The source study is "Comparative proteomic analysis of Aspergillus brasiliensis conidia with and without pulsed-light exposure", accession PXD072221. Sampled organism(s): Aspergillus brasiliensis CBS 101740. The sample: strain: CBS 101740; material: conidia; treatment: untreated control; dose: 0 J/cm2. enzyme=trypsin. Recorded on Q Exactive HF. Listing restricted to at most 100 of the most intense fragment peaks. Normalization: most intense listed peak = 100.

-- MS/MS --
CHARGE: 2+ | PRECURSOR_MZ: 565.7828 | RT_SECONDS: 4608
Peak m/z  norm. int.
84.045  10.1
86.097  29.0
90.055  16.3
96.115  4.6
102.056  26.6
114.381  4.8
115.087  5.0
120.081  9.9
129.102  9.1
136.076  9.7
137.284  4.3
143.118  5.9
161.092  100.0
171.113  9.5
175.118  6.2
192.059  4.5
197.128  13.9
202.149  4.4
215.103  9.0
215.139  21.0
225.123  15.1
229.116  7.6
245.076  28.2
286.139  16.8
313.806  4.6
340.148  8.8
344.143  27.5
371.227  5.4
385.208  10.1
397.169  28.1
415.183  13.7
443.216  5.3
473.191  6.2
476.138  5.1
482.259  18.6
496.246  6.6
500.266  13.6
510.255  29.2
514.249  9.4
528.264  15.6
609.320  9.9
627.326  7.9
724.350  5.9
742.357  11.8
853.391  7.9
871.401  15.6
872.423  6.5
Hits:
* ELDGLVDEVAA, 99%
Modifications: none
Elemental formula: C48H79N11O20
Calculated monoisotopic mass: 1129.5503 Da
Precursor error: +0.7 ppm
Bonds covered: 7 of 10
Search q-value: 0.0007
Species: Aspergillus brasiliensis
Precursor neutral mass: 1129.551 Da
Order taken from the database: E1-G4
Labelled peaks:
- E-H2O immonium, 84.045
- L/I immonium, 86.097
- y(1), 90.055
- a(1), 102.056
- GL-CO internal, 143.118
- y(2), 161.092
- GL internal, 171.113
- VD internal, 215.103
- a(2), 215.139
- b(2)-H2O, 225.123
- LD internal, 229.116
- DE internal, 245.076
- LDG internal, 286.139
- b(3)-H2O, 340.148
- VDE internal, 344.143
- DGLV internal, 385.208
- b(4)-H2O, 397.169
- b(4), 415.183
- VDEV internal, 443.216
- a(5), 500.266
- b(5)-H2O, 510.255
- b(5), 528.264
- b(6)-H2O, 609.320
- b(6), 627.326
- b(7)-H2O, 724.350
- b(7), 742.357
- b(8)-H2O, 853.391
- b(8), 871.401